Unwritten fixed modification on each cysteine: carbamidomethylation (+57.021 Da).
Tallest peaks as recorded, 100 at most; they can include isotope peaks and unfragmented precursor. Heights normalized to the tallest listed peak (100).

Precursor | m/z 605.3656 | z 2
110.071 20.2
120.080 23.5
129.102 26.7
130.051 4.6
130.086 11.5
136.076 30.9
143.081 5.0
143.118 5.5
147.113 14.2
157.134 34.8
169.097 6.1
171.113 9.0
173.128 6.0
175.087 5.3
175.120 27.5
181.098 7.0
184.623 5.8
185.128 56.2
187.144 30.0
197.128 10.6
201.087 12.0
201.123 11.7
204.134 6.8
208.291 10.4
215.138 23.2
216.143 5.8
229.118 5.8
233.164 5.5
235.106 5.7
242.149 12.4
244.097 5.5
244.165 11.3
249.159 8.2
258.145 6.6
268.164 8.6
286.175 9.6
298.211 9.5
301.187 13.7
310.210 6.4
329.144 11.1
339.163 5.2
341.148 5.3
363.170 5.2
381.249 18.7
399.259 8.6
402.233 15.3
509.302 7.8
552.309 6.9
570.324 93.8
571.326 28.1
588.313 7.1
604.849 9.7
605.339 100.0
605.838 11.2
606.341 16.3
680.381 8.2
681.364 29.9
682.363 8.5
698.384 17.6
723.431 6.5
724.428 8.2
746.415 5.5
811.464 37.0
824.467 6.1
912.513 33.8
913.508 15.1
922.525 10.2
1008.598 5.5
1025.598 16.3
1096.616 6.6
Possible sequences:
* LALTLQPATGPK (almost certain, 99%)
Molecular formula: C55H96N14O16; Theoretical neutral mass: 1208.7129 Da; Precursor error: +3.1 ppm; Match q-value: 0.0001; Order not fixed by the main ion series: L1-A2, P7-A8
Fragment annotation: y(1)-H2O (129.102), y(1)-NH3 (130.086), y(1) (147.113), a(2) (157.134), int(PA) (169.097), b(2) (185.128), int(LT-CO) (187.144), int(LT-H2O) (197.128), int(LT) (215.138), int(LT) isotope (216.143), int(LQ) (242.149), y(2) (244.165), int(ALT-H2O) (268.164), int(ALT) (286.175), b(3) (298.211), y(3) (301.187), b(4)-H2O (381.249), b(4) (399.259), y(4) (402.233), y(6)-H2O (552.309), y(6) (570.324), y(6) isotope (571.326), y(7) (698.384), y(8) (811.464), y(9) (912.513), y(10) (1025.598)

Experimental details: Digestion of the proteins employed trypsin. The instrument was Q Exactive, and the fragmentation method was HCD.